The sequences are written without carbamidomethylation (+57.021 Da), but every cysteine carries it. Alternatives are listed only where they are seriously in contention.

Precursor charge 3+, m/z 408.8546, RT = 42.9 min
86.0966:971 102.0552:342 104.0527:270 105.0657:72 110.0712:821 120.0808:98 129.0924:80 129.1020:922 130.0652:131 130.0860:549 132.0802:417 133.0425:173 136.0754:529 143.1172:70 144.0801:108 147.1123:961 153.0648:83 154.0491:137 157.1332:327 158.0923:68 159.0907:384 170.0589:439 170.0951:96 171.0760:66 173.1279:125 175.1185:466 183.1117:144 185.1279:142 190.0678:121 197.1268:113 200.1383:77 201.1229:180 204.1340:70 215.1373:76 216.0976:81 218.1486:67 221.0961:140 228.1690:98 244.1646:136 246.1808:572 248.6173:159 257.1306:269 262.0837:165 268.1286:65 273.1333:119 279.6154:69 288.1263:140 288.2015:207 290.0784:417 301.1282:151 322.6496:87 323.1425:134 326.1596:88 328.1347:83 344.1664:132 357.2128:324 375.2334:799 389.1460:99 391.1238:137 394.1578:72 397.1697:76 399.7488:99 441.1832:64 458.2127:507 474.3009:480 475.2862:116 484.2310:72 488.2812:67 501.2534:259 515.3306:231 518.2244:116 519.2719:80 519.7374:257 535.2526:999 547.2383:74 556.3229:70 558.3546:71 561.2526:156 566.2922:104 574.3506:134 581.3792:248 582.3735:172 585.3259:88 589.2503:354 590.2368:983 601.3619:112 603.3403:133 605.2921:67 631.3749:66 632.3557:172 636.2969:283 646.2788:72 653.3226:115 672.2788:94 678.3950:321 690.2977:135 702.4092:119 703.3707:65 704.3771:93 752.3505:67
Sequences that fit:
1) WRDMTCEVK	confident
PTMs: only the fixed ones
Formula: C51H81N15O16S2
Calculated mass: 1223.5427 Da
Share of listed intensity explained: 36%
Bonds covered: 6 of 8
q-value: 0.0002
Source protein: Regenerating islet-derived protein 3-beta (Reg3b, P35230)
Neutral mass: 1223.542 Da
Matched peaks:
ion	m/z
imm. E	102.0552
imm. M	104.0527
y(1)-H2O	129.1020
y(1)-NH3	130.0860
imm. C(cam)	133.0425
y(1)	147.1123
imm. W	159.0907
b(3)-NH3 2+	221.0961
y(2)-H2O	228.1690
y(2)	246.1808
y(4) 2+	268.1286
b(2)-NH3	326.1596
y(3)-H2O	357.2128
internal-CEV	389.1460
internal-TCE	391.1238
b(3)-NH3	441.1832
b(3)	458.2127
y(4)-NH3	518.2244
y(8) 2+	519.7374
y(4)	535.2526
b(4)	589.2503
y(5)	636.2969
b(5)-H2O	672.2788
b(5)	690.2977

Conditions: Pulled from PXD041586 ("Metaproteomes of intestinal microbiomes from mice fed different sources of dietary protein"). Fecal pellets bead-beaten in SDT buffer, FASP with trypsin digestion; 600 ng peptides on 75 cm C18 EASY-Spray column, 140-min gradient, Q Exactive HF data-dependent acquisition; spectral counting. Sample details: strain: C57BL/6J; material: feces; treatment: 20% casein protein diet. Protease used: trypsin. The fragmentation method was HCD, and the measurements were made on Q Exactive HF.